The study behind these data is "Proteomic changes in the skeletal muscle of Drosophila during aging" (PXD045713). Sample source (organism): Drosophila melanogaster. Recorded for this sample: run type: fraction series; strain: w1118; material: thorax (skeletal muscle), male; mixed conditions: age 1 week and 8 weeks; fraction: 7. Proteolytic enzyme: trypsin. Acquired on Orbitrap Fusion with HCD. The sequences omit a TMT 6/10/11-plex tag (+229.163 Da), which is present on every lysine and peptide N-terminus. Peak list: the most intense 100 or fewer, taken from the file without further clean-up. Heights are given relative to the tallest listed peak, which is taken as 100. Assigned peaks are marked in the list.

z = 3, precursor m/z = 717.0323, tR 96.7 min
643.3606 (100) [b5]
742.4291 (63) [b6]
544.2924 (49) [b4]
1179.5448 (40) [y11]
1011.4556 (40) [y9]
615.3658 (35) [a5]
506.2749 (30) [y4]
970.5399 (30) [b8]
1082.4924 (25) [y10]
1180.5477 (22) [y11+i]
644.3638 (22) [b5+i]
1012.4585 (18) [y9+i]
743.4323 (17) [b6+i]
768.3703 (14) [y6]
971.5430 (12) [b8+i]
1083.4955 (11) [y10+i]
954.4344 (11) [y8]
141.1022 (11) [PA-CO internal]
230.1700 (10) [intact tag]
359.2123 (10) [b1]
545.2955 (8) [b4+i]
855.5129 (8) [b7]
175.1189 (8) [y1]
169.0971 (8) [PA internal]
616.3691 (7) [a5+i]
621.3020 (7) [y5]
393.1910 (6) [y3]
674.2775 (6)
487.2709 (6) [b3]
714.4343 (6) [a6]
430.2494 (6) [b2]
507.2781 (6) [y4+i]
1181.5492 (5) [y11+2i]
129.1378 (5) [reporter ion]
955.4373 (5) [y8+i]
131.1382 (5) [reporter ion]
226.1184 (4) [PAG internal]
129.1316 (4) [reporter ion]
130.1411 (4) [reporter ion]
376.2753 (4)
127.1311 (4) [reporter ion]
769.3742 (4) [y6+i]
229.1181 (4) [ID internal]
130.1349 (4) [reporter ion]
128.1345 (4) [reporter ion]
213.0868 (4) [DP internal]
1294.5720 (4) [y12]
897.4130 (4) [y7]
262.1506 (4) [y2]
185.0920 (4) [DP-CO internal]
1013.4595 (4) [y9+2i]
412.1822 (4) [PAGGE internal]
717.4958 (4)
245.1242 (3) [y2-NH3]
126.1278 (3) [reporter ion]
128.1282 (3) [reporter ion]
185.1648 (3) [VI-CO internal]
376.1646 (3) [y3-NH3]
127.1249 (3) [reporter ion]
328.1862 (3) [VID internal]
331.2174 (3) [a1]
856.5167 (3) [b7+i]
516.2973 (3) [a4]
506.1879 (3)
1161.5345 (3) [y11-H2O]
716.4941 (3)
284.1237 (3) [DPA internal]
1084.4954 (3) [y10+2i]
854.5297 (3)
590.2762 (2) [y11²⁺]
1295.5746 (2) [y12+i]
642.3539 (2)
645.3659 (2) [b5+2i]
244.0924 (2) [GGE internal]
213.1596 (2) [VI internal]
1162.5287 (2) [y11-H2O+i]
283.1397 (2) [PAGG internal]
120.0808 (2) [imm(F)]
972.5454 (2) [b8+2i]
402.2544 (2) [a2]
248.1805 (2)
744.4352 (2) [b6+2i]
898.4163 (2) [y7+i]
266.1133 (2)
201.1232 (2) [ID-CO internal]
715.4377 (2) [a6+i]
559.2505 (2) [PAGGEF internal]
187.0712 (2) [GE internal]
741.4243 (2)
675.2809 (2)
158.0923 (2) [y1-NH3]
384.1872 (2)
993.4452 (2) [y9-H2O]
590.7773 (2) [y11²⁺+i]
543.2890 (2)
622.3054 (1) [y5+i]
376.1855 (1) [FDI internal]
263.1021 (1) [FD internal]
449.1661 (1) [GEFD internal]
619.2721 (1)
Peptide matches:
1. EAGGVVIDPAGGEFDIMSR [99%]
Modifications: only the fixed ones | Theoretical neutral mass: 2148.0724 Da | Cleavages seen: 18 of 18 | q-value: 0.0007 | Protein match: Inositol-1-monophosphatase (Dmel\CG9391, Q7KTW5) | Protein's organism: Drosophila melanogaster | Neutral mass: 2148.075 Da